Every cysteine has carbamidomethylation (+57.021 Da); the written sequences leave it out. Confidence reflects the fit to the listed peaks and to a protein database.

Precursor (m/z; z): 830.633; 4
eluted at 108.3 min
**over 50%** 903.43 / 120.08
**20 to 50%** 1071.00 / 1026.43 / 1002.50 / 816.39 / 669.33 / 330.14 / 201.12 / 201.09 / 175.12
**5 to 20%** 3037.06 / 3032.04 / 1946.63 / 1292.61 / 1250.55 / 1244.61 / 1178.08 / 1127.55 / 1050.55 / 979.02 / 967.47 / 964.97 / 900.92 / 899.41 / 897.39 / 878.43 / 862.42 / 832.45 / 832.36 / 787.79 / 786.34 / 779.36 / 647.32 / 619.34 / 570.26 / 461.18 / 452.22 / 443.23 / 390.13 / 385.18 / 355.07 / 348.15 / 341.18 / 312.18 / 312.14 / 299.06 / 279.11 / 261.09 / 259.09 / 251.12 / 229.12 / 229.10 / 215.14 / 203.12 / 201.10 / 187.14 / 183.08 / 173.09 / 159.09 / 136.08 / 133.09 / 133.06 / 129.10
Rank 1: EAFMEEPMTIPDKPNSEEEIVSFVEEHR
Estimated confidence: firm, 99%
Modifications: none | Monoisotopic mass: 3318.5061 Da | Explained intensity: 67% | Cleavages seen: 15 of 27 | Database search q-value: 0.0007 | Protein: Calsequestrin-1 (Casq1, O09165)
Annotation:
mz,ion
120.08,immonium F
173.09,a2
175.12,y1
183.08,b2-H2O
187.14,int(TI-CO)
201.09,b2
201.10,int(PM-CO)
201.12,int(VE-CO)
215.14,int(TI)
229.10,int(PM)
229.12,int(VE)
251.12,int(FM-CO)
259.09,int(EE)
261.09,int(ME)
279.11,int(FM)
312.18,y2
330.14,b3-H2O
341.18,int(PDK)
348.15,b3
390.13,int(MEE)
443.23,int(PMTI)
452.22,y7++
461.18,b4-H2O
570.26,y4
669.33,y5
816.39,y6
900.92,y15++
903.43,y7
964.97,y16++
1002.50,y8
1071.00,y18++
1127.55,y19++
1178.08,y20++
1244.61,y10

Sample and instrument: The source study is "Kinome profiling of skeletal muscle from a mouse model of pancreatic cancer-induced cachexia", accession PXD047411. The origin of the sample is Mus musculus. The sample: strain: C57BL/6J; material: quadriceps muscle; extract: multiplexed kinase inhibitor bead enrichment. The peptides result from digestion with trypsin. Instrument: Q Exactive HF (fragmentation by HCD).